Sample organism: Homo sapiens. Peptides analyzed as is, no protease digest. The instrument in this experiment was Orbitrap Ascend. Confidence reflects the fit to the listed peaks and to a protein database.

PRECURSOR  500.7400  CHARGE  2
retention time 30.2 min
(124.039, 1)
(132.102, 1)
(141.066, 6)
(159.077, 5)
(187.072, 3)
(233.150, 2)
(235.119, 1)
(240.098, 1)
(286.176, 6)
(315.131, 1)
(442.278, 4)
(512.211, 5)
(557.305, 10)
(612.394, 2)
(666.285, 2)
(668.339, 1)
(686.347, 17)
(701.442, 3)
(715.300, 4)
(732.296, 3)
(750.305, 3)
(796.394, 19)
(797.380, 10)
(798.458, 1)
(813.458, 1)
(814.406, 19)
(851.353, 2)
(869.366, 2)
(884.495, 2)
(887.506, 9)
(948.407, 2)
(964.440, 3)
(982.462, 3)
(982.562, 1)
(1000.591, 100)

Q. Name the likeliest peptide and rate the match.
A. GEQEDRPGL
Match probability: 99%

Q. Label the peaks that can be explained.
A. 132.102: y1, 159.077: a2, 187.072: b2, 286.176: y3, 315.131: b3, 442.278: y4, 557.305: y5, 668.339: y6-H2O, 686.347: y6, 715.300: b6, 796.394: y7-H2O, 797.380: y7-NH3, 814.406: y7

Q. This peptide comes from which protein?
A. Lymphocyte-specific protein 1 (LSP1, P33241), residues 114 to 122.

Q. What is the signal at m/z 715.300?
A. You are looking at b6 at m/z 715.300, which corresponds to the first 6 residues (GEQEDR), charge 1+.

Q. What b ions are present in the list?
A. b2, b3 and b6.